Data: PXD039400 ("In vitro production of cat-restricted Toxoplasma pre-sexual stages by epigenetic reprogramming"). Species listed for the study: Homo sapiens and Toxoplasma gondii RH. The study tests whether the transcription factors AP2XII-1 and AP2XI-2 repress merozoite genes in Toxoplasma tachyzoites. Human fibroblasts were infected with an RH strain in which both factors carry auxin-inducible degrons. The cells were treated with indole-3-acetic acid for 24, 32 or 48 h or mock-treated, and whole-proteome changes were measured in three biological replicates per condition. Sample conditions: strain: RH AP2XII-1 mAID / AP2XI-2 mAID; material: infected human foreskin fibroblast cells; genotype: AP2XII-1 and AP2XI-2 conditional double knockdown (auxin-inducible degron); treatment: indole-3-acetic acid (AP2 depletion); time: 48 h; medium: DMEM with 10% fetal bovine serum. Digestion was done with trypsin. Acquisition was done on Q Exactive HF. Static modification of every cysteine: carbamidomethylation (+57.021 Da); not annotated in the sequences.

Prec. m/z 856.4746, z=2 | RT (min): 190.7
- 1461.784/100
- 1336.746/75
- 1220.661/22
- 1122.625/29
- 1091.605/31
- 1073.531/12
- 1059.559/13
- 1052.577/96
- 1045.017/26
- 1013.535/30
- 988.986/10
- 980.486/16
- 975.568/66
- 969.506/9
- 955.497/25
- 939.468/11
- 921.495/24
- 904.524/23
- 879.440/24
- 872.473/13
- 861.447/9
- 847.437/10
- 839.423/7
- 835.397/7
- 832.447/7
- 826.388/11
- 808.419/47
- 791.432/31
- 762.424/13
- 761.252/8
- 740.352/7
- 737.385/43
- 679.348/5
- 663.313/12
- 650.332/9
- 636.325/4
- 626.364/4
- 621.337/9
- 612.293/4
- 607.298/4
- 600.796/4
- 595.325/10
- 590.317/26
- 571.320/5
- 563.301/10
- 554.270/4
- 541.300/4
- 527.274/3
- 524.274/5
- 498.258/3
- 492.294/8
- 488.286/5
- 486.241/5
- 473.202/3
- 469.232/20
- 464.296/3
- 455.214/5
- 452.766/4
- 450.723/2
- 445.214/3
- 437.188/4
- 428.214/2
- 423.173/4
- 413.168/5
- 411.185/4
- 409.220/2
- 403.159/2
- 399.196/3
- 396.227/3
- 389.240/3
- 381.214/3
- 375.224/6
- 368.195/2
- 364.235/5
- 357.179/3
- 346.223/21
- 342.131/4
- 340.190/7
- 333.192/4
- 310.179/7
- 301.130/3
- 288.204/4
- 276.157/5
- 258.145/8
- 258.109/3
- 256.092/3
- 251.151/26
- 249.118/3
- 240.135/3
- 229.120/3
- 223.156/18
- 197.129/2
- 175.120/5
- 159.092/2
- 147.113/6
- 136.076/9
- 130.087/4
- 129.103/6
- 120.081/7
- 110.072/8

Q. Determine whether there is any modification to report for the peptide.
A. No modifications to list.

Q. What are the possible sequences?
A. HLLQEGLLAFSQVEK
Probability correct: 99%

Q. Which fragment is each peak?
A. 1461.784 -> y13; 975.568 -> b9; 808.419 -> y7; 737.385 -> y6; 1091.605 -> y10; 791.432 -> b7; 1122.625 -> b10; 590.317 -> y5; 251.151 -> b2; 921.495 -> y8; 904.524 -> b8; 1220.661 -> y11; 346.223 -> b3-H2O; 223.156 -> a2; 621.337 -> b5; 492.294 -> b4; 110.072 -> imm H; 258.145 -> y2-H2O; 120.081 -> imm F; 375.224 -> y3; 147.113 -> y1; 129.103 -> y1-H2O; 488.286 -> b9 2+; 364.235 -> b3; 276.157 -> y2; 452.766 -> b8 2+; 130.087 -> y1-NH3; 396.227 -> b7 2+; 464.296 -> a4; 357.179 -> internal QVE; 258.109 -> internal QE; 229.120 -> internal VE; 428.214 -> internal LQEG

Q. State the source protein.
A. ARM repeat protein (TGVEG_273905, A0A125YIE4, Toxoplasma gondii), residues 379 to 393; number of other genes with the same peptide: 1.

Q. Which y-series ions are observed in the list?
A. y1, y2, y3, y5, y6, y7, y8, y10, y11 and y13.